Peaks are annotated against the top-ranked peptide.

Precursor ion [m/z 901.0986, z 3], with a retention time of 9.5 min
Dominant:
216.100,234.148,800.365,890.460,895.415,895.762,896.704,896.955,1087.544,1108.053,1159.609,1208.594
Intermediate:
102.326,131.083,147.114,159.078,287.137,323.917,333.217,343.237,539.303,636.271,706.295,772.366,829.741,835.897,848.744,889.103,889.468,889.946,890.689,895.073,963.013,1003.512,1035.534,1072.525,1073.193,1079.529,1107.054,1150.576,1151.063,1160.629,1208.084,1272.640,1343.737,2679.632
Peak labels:
ion	m/z
y1 +K	147.114
y2 +S	234.148
y3 +V	333.217
y8	889.468
y9 +N	1003.512
y11 +GV	1159.609
y13 +AL	1343.737
y19++	963.013
y23++	1107.054
y24++ +S	1150.576
y25++ +D	1208.084
b2 +SA	159.078
b3 +G	216.100
b4 +A	287.137
b15++	636.271
b19++	800.365
b17-H2O++	706.295
a2	131.083
parent-NH3+++	895.415
y25++ 13C	1208.594
First choice: SAGADSGSGSGKDGHSALGVNTQNNVVSK
Conf.: near certain, 99%
Mods: none; Chemical formula: C107H177N37O45; Mass error: +1.5 ppm; From protein: BlaR1 peptidase M56 (DEACI_2890, A0A8S0X040); Residues: 403-431; Observed mass: 2700.274 Da; Residues whose order the peaks leave open: S1-A2, G7-S10, G11-H15, A17-L18, T22-V26

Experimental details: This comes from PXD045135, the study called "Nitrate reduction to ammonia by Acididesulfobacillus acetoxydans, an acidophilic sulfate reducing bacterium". Source organism: Acididesulfobacillus acetoxydans. Experimental condition: strain: DSM 29876; material: cells; medium: anoxic basal medium with glycerol and yeast extract; time: mid-exponential phase; treatment: nitrate as electron acceptor (20 mM nitrate). Protein cleavage by trypsin. Precursors were fragmented using HCD; instrument: Orbitrap Exploris 480.